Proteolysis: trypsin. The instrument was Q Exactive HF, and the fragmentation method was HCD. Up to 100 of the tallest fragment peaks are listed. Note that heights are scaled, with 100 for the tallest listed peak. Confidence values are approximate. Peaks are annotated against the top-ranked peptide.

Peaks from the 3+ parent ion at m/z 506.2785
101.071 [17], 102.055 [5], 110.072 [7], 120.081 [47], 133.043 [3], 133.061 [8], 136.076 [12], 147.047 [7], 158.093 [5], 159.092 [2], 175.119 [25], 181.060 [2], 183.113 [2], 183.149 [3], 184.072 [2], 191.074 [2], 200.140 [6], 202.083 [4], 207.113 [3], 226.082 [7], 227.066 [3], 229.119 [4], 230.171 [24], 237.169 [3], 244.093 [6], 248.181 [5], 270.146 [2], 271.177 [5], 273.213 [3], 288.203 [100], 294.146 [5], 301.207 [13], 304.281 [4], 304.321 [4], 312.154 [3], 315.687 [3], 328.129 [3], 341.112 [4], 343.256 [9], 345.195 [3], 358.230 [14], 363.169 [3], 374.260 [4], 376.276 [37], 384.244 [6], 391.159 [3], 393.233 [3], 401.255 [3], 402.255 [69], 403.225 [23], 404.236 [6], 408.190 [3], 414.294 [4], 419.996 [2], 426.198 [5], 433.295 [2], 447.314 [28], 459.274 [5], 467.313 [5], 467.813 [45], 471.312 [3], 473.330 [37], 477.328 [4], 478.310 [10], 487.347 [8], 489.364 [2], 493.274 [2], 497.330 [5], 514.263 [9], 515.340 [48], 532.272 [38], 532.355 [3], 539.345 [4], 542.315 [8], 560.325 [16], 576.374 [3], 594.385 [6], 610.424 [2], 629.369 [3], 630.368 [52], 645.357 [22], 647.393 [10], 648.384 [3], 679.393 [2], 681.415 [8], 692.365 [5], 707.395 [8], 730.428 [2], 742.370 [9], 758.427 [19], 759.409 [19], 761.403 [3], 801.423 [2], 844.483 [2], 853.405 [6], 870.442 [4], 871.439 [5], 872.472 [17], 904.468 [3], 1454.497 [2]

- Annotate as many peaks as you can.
  175.12	y1
288.20	y2
532.27	y4
645.36	y5
759.41	y6
301.21	b1
402.26	b2
515.34	b3
630.37	b4
758.43	b5
872.47	b6
158.09	y1-NH3
271.18	y2-NH3
514.26	y4-H2O
742.37	y6-NH3
870.44	y7-NH3
384.24	b2-H2O
497.33	b3-H2O
273.21	a1
374.26	a2
487.35	a3
730.43	a5
229.12	int ID
244.09	int DQ
101.07	imm(Q)
102.06	imm(E)
230.17	tag ion

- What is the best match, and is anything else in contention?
  #1 (tmt)-ATIDQNLEDLR | 99%

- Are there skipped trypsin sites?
  Missed sites: 0.

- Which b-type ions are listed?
  b1, b2, b3, b4, b5 and b6.

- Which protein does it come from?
  Apolipoprotein A-IV (Apoa4, P02651), residues 210 to 220.